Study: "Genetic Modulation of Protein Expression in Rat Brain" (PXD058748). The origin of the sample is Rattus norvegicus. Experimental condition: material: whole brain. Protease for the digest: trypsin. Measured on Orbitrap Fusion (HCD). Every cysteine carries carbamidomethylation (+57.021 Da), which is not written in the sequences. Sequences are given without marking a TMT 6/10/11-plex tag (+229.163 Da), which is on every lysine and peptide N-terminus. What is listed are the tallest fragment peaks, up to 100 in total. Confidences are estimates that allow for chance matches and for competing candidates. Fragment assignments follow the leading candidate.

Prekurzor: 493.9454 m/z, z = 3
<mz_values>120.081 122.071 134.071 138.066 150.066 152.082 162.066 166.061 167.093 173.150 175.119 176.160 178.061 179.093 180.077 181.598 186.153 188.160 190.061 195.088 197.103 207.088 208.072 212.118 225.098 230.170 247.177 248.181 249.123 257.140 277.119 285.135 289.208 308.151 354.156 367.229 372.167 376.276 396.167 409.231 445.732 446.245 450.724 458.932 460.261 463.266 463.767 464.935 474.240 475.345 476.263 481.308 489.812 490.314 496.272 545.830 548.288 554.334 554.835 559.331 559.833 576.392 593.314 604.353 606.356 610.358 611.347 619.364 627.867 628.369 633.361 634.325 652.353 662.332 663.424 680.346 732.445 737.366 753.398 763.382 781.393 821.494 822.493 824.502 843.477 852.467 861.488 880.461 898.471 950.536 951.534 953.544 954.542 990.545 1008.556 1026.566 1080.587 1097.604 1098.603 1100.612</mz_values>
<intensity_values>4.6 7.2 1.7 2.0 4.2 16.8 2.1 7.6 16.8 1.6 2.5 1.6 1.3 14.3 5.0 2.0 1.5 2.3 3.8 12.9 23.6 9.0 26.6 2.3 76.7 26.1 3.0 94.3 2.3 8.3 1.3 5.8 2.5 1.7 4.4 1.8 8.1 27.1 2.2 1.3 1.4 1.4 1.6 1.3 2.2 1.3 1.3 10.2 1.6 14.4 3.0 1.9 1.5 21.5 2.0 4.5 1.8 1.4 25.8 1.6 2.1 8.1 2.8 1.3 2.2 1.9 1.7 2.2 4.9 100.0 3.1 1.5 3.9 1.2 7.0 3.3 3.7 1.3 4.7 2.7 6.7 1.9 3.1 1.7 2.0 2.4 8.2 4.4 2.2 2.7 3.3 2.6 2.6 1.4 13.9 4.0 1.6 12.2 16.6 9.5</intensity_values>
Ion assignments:
ion	m/z
immonium F	120.08
intact tag	230.17
a1	289.21
y1	376.28
y2	475.35
y3	576.39
y4	663.42
y5-H2O	732.45
y6-H2O	861.49
y7-H2O	1008.56
y7	1026.57
Call: SHFESSTVK (0.90)
Elemental formula: C60[13C]8H108N14[15N]2O20
Calculated mass: 1478.8135 Da
Error: +0.6 ppm
Bond coverage: 5 of 8
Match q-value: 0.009
Observed mass: 1478.814 Da
Residues whose order the peaks leave open: S1-H2, F3-S5